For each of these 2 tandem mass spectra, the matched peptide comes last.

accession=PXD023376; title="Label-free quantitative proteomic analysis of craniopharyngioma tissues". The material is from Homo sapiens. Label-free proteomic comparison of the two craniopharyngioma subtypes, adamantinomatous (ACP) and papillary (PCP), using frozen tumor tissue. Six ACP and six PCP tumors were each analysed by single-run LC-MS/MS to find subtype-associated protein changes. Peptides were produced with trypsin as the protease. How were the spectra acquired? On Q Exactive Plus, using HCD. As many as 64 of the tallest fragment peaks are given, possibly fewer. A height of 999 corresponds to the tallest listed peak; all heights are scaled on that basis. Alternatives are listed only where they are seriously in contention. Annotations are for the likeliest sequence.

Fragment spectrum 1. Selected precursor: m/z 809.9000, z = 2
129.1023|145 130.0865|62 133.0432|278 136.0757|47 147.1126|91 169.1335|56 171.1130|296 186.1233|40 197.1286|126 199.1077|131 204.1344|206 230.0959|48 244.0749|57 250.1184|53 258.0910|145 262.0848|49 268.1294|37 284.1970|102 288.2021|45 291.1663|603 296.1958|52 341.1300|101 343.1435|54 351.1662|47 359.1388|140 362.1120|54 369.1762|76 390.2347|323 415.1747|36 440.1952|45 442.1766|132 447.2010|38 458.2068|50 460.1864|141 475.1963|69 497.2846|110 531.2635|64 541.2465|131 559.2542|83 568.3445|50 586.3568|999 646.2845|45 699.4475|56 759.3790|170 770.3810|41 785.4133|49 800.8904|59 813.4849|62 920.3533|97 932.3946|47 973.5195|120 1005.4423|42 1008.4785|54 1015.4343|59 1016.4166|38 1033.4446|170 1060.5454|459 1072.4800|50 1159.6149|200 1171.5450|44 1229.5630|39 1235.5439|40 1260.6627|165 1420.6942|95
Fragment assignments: 129.10 -> y1-H2O, 130.09 -> y1-NH3, 133.04 -> imm(C(cam)), 147.11 -> y1, 169.13 -> int. PV-CO, 171.11 -> a2, 186.12 -> y2-H2O, 197.13 -> int. PV, 199.11 -> b2, 204.13 -> y2, 230.10 -> int. PC(+57.02)-CO, 244.07 -> int. C(+57.02)T-H2O, 258.09 -> int. PC(+57.02), 262.08 -> int. C(+57.02)T, 291.17 -> y3, 296.20 -> int. PVV, 341.13 -> b3-H2O, 359.14 -> b3, 362.11 -> int. SC(+57.02)N, 390.23 -> y4, 442.18 -> b4-H2O, 458.21 -> int. PC(+57.02)TV, 460.19 -> b4, 475.20 -> int. SC(+57.02)NI, 531.26 -> a5, 541.25 -> b5-H2O, 559.25 -> b5, 568.34 -> y6-H2O, 586.36 -> y6, 646.28 -> b6, 759.38 -> y14²⁺, 800.89 -> p-H2O²⁺, 813.48 -> y8, 920.35 -> b8, 973.52 -> y9, 1015.43 -> b9-H2O, 1016.42 -> b9-NH3, 1033.44 -> b9, 1060.55 -> y10, 1159.61 -> y11, 1229.56 -> b11, 1260.66 -> y12, 1420.69 -> y13
Proposed peptide: TPC(+57.02)TVSC(+57.02)NIPVVSGK, probability 0.99
Explained intensity: 85%
Species: Homo sapiens

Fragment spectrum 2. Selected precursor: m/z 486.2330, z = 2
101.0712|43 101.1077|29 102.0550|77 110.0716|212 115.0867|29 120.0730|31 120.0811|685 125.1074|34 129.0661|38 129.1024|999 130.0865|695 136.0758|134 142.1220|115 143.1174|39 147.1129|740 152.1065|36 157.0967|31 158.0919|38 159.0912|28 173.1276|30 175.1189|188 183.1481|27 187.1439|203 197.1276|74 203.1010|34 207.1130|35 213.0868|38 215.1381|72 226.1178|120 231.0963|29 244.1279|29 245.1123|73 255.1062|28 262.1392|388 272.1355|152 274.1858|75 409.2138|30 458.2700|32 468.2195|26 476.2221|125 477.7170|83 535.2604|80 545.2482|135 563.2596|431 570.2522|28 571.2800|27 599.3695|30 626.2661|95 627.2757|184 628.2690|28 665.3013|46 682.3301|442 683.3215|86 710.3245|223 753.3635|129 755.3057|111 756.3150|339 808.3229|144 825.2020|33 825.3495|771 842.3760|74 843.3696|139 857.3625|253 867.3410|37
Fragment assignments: 101.11 -> imm(K), 120.08 -> imm(F), 129.10 -> y1-H2O, 130.09 -> y1-NH3, 147.11 -> y1, 244.13 -> y2-H2O, 245.11 -> y2-NH3, 255.11 -> b2-NH3, 262.14 -> y2, 272.14 -> b2, 409.21 -> y3, 476.22 -> b4, 477.72 -> p-NH3²⁺, 535.26 -> a5, 545.25 -> b5-H2O, 563.26 -> b5, 682.33 -> a6, 710.32 -> b6, 808.32 -> b7-NH3, 825.35 -> b7
Proposed peptide: RDFGSFDK, probability 0.99
Explained intensity: 64%
Species: Homo sapiens